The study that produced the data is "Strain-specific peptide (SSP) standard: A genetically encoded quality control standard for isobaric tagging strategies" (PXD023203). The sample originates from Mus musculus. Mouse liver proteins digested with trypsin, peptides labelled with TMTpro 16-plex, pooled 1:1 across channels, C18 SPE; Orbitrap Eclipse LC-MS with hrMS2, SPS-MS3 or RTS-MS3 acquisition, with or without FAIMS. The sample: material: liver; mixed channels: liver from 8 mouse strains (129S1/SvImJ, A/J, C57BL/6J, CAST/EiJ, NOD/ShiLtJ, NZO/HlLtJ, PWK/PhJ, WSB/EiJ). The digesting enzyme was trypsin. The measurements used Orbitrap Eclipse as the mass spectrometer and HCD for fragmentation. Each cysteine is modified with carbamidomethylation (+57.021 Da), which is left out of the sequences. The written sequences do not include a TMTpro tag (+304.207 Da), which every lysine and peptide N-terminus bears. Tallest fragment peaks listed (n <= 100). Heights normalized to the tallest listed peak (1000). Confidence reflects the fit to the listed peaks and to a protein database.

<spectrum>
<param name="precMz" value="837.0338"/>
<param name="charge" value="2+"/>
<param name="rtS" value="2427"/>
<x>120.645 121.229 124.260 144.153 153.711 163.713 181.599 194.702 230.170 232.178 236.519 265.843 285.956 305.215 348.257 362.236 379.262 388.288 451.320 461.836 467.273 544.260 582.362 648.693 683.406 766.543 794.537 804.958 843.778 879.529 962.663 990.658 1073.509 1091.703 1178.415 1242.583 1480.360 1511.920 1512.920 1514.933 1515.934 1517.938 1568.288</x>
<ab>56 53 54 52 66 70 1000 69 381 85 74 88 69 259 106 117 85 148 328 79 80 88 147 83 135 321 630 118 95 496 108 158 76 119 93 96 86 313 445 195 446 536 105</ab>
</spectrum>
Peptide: GKPVTMK
Match confidence: 0.99
Molecular formula: C57[13C]21H136N12[15N]6O18S
Calculated mass: 1672.0527 Da
Mass error: +0.2 ppm
Matched intensity: 34%
Bond coverage: 5 of 6
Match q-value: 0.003
Neutral mass: 1672.053 Da
Residues whose order the peaks leave open: P3-V4
Peak annotations:
y1 451.320
y2 582.362
y3 683.406
y5 879.529
b1 362.236
b2 794.537
b4 990.658
b5 1091.703
a2 766.543
a4 962.663
cleaved tag 305.215